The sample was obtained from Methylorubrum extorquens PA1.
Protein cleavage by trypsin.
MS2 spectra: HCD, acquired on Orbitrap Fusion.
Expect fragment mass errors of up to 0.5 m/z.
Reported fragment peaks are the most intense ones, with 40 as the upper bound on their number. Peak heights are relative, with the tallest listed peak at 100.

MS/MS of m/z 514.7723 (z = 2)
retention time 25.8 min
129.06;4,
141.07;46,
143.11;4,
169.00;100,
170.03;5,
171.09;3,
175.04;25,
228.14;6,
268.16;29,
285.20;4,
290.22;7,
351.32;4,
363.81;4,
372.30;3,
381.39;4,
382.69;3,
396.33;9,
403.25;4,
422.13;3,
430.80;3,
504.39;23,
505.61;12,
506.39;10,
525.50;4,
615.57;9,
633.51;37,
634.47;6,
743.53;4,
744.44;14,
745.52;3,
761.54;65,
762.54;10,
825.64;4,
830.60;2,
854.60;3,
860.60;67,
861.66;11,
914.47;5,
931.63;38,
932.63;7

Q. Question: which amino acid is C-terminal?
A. Arginine, written R.

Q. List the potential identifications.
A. PAVQETIDR [confident]

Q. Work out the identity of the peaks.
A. 141.07 a2, 169.00 b2, 175.04 y1, 268.16 b3, 290.22 y2, 381.39 y6++, 396.33 b4, 403.25 y3, 430.80 y7++, 504.39 y4, 525.50 b5, 633.51 y5, 634.47 y5 M+1, 743.53 y6-H2O, 744.44 y6-NH3, 745.52 y6-NH3 M+1, 761.54 y6, 762.54 y6 M+1, 854.60 b8, 860.60 y7, 861.66 y7 M+1, 914.47 y8-NH3, 931.63 y8, 932.63 y8 M+1

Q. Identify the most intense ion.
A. The ion at m/z 169.00 is b2, corresponding to the first 2 residues (PA), charge 1+.

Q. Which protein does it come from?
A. Fe-S cluster assembly protein SufB (sufB, A0AAX3WCG5), residues 2 to 10; number of other genes with the same peptide: 1.

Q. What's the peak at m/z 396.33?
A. The peak at m/z 396.33 is the ion b4, which here means the first 4 residues (PAVQ), charge 1+.

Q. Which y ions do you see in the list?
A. y1, y2, y3, y4, y5, y6, y7 and y8.